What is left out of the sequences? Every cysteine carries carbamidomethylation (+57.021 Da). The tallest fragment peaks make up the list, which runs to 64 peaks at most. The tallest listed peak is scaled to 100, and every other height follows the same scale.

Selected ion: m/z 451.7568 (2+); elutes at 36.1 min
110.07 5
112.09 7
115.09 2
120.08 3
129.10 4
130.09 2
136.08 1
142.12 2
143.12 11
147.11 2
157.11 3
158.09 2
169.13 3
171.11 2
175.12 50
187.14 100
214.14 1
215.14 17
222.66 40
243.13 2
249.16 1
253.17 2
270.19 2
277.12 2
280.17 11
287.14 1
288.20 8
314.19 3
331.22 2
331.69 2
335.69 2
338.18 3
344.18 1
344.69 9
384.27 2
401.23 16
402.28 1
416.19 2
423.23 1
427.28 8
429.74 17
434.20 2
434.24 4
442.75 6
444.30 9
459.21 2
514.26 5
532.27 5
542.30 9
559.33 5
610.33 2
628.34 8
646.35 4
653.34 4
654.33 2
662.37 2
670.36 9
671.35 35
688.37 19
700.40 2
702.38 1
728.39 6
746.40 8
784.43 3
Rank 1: TIEDIRR
Posterior probability: 99%
Other possibilities: n/a
Monoisotopic mass: 901.4981 Da
Matched intensity: 68%
Bond coverage: 6 of 6
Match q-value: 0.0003
From protein: Imidazole glycerol phosphate synthase subunit HisF (hisF, A0A857DK84)
Taxon: Dehalobacter restrictus
Fragment ions: y1 (175.12) | y2 (331.22) | y3 (444.30) | y4 (559.33) | y4 2+ (280.17) | y5 (688.37) | y5 2+ (344.69) | y6 2+ (401.23) | b2 (215.14) | b3 (344.18) | b4 (459.21) | b6 (728.39) | y1-H2O (157.11) | y1-NH3 (158.09) | y2-NH3 (314.19) | y3-NH3 (427.28) | y4-NH3 (542.30) | y5-H2O (670.36) | y5-NH3 (671.35) | y5-H2O 2+ (335.69) | y6-NH3 (784.43) | a2 (187.14) | a6 (700.40) | prec-H2O 2+ (442.75) | int IE (243.13) | int IR (270.19) | int EDIR (514.26) | imm. R-NH3 (112.09)

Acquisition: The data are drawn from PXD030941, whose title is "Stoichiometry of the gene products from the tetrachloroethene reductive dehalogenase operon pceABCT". The sample derives from Dehalobacter restrictus. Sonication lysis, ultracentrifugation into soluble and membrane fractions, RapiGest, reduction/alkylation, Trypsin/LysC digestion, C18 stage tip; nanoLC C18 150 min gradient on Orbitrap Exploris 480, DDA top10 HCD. Digestion: trypsin. Setup: Orbitrap Exploris 480, HCD.